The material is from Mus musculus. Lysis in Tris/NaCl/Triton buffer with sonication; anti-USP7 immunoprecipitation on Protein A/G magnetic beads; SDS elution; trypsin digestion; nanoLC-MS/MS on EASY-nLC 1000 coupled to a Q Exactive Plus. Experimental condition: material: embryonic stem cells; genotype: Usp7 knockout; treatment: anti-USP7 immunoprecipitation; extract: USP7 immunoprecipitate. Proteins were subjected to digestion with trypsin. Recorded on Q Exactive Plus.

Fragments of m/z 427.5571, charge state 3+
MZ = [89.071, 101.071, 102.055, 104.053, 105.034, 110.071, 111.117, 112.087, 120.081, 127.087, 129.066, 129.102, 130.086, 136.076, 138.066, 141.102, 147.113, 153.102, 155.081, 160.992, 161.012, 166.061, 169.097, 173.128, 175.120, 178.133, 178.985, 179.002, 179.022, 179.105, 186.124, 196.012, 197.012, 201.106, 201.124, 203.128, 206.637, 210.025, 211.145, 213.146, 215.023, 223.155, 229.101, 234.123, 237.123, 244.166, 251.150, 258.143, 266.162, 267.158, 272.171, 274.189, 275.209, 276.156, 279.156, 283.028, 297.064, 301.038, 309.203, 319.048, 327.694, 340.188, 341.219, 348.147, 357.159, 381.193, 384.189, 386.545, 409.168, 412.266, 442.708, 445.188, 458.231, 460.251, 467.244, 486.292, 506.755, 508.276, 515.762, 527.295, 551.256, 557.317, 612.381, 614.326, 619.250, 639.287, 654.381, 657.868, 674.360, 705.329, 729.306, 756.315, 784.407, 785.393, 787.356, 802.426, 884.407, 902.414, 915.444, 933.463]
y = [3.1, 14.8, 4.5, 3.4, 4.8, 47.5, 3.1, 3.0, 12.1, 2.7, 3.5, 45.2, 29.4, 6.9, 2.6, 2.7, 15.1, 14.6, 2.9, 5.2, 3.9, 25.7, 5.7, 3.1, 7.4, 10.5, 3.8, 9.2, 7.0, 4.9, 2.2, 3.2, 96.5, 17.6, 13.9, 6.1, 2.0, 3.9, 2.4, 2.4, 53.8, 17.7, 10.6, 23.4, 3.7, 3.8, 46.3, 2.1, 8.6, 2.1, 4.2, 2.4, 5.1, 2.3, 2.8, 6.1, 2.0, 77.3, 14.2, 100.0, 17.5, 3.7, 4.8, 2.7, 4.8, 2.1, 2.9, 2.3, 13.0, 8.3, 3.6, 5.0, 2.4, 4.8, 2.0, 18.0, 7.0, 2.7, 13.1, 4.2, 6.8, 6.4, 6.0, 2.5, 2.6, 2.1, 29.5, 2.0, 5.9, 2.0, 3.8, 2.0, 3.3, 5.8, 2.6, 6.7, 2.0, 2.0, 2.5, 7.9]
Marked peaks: [(147.113, "y1 +K"), (275.209, "y2 +K"), (412.266, "y3 +H"), (206.637, "y3++"), (527.295, "y4 +D"), (674.360, "y5 +F"), (802.426, "y6 +Q"), (933.463, "y7 +M"), (515.762, "y8++ +P"), (251.150, "b2 +LH"), (129.102, "y1-H2O"), (130.086, "y1-NH3"), (784.407, "y6-H2O"), (785.393, "y6-NH3"), (915.444, "y7-H2O"), (458.231, "y7-H2O++"), (506.755, "y8-H2O++"), (223.155, "a2"), (357.159, "internal-PMQ"), (756.315, "internal-PMQFDH"), (101.071, "imm Q"), (104.053, "imm M"), (110.071, "imm H"), (120.081, "imm F")]
Interpretation: LHPMQFDHKK (0.99)
Modifications: none; Molecular formula: C58H89N17O14S; Intensity explained: 29%; Backbone bonds with an ion: 8 of 9; Protein match: Mediator of RNA polymerase II transcription subunit 7 (Med7, Q9CZB6); Taxon: Mus musculus; Stretches of unproven order: L1-H2